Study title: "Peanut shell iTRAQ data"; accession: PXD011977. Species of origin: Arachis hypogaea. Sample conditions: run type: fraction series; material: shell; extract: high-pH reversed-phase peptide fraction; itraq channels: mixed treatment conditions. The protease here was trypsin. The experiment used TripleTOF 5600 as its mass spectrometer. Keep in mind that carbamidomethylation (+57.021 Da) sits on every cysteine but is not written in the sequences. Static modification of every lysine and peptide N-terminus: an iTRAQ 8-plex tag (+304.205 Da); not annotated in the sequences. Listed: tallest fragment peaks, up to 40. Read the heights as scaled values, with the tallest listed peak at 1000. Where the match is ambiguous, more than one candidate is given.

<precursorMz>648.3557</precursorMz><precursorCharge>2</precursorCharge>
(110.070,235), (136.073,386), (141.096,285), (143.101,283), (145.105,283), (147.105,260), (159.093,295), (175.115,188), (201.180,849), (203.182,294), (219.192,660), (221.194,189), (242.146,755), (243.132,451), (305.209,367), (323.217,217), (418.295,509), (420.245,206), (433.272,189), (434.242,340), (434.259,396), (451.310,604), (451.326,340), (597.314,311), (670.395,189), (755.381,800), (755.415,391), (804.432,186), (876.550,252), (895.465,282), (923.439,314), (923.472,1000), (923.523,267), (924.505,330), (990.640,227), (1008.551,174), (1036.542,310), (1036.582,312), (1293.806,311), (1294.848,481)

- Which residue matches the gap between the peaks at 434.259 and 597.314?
  Delta = 163.055; match: tyrosine (Y) (residue mass 163.063).

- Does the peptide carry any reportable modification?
  No, none to report.

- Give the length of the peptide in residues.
  9 residues long.

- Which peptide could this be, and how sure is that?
  EYTGPAIQL - 98%

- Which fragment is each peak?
  136.07 [imm(Y)]; 242.15 [y2-H2O]; 243.13 [y2-NH3]; 305.21 [tag ion]; 434.26 [b1]; 597.31 [b2]; 755.38 [b4]; 923.47 [b6]; 1036.54 [b7]

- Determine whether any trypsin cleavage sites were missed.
  Count: 0.